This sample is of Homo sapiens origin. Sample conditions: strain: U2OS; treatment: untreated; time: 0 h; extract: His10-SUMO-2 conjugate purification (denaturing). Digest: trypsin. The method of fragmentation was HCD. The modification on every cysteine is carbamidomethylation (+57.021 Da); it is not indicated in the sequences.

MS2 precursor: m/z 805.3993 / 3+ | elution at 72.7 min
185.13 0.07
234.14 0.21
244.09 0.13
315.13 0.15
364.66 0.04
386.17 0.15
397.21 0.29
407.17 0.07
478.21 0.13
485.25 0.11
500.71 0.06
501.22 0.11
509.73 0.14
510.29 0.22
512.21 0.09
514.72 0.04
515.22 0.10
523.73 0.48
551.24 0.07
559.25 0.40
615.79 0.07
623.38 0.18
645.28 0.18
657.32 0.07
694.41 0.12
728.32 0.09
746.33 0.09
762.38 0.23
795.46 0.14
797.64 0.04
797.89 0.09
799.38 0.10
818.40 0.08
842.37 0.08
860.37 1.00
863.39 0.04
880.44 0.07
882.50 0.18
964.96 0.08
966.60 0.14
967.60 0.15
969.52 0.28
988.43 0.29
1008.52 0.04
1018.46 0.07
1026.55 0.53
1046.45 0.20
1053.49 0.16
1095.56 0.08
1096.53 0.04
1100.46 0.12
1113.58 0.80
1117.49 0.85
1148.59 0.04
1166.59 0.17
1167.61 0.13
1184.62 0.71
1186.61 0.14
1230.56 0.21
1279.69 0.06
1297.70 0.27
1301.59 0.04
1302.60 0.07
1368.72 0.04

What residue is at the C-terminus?
Lysine (K).

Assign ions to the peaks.
185.13: int AI, 234.14: y2, 364.66: b6-H2O++, 397.21: y3, 510.29: y4, 514.72: b8-H2O++, 515.22: b8-NH3++, 523.73: b8++, 559.25: b9++, 615.79: b10++, 623.38: y5, 645.28: b5, 694.41: y6, 728.32: b6-H2O, 746.33: b6, 795.46: y7, 799.38: precursor-H2O+++, 842.37: b7-H2O, 860.37: b7, 882.50: y8, 969.52: y9, 1008.52: y10-H2O, 1018.46: a8, 1026.55: y10, 1046.45: b8, 1053.49: b9-CH4SO, 1095.56: y11-H2O, 1100.46: b9-NH3, 1113.58: y11, 1117.49: b9, 1166.59: y12-H2O, 1167.61: y12-NH3, 1184.62: y12, 1230.56: b10, 1279.69: y13-H2O, 1297.70: y13, 1301.59: b11, 1368.72: y14

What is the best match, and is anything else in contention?
HVM[Oxidation]NFTNWAIASGSSTALLYSK
Assignment confidence: high

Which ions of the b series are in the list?
b5, b6, b7, b8, b9, b10 and b11.

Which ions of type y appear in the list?
y2, y3, y4, y5, y6, y7, y8, y9, y10, y11, y12, y13 and y14.

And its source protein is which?
E3 ubiquitin-protein ligase TRIM33 (TRIM33, Q9UPN9), residues 411 to 432.